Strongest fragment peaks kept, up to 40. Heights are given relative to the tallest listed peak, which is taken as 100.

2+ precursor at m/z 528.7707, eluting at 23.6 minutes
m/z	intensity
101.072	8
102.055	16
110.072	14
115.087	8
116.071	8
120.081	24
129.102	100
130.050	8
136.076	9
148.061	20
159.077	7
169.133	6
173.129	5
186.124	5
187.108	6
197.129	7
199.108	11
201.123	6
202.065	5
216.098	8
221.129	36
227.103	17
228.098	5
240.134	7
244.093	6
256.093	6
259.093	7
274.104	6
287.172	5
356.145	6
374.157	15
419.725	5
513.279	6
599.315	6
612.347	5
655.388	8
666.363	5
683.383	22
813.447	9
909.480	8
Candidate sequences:
1. NELRVAPEE - 99%
Modifications: none
Molecular formula: C44H73N13O17
Calculated monoisotopic mass: 1055.5247 Da
Bond coverage: 5 of 8
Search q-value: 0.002
Observed mass: 1055.527 Da
Fragment ions: 102.055 -> imm E; 130.050 -> y1-18; 148.061 -> y1; 216.098 -> a2; 244.093 -> b2; 259.093 -> y2-18; 356.145 -> y3-18; 374.157 -> y3; 513.279 -> b4; 612.347 -> b5; 655.388 -> a6; 666.363 -> b6-17; 683.383 -> b6; 813.447 -> y7; 909.480 -> b8

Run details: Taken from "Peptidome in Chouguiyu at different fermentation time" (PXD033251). The sample was sourced from Siniperca chuatsi. Recorded for this sample: material: fermented fish (Chouguiyu); treatment: spontaneous fermentation; time: 8 days fermentation; extract: peptide extract (0.01 M HCl, ethanol deproteinised). Undigested sample; no protease applied. For these measurements the instrument was Q Exactive HF and fragmentation was done by HCD.